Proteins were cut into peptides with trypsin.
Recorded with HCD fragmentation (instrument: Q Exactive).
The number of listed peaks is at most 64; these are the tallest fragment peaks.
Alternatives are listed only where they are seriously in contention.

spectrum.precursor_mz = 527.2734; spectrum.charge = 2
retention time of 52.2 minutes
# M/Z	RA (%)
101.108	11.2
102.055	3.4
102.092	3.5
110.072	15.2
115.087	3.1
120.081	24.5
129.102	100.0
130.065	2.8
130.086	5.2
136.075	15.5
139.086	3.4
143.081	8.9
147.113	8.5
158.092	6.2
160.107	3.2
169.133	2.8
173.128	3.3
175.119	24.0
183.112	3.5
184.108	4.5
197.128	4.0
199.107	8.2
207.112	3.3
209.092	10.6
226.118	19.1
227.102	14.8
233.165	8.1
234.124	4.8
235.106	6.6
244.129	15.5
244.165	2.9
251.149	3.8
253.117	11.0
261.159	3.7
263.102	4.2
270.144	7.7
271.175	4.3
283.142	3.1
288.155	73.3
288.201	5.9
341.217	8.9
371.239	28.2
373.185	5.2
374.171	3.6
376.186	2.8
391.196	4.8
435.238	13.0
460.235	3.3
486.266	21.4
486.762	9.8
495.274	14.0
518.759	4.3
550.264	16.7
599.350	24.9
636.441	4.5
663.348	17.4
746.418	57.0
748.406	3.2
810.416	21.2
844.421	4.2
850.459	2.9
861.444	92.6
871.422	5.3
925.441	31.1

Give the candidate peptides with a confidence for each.
KDFLDM[Oxidation]LR
Estimated probability: 0.99

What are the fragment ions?
101.108 (a1+); 120.081 (imm(F)); 158.092 (y1-NH3+); 175.119 (y1+); 226.118 (b2-H2O+); 227.102 (b2-NH3+); 244.129 (b2+); 271.175 (y2-NH3+); 288.201 (y2+); 371.239 (y3-CH4SO+); 373.185 (b3-H2O+); 374.171 (b3-NH3+); 376.186 (internal-DFL); 391.196 (b3+); 435.238 (y3+); 486.266 (b4-H2O+); 495.274 (precursor-CH4SO++); 518.759 (precursor-NH3++); 550.264 (y4+); 599.350 (y5-CH4SO+); 663.348 (y5+); 746.418 (y6-CH4SO+); 810.416 (y6+); 861.444 (y7-CH4SO+); 925.441 (y7+)

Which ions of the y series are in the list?
y1, y2, y3, y4, y5, y6 and y7.

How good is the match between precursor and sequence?
From the calculated m/z, 527.2735, an error of -0.2 ppm follows.

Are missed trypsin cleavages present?
After K1; 1 in total.

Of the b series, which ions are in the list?
b2 and b3.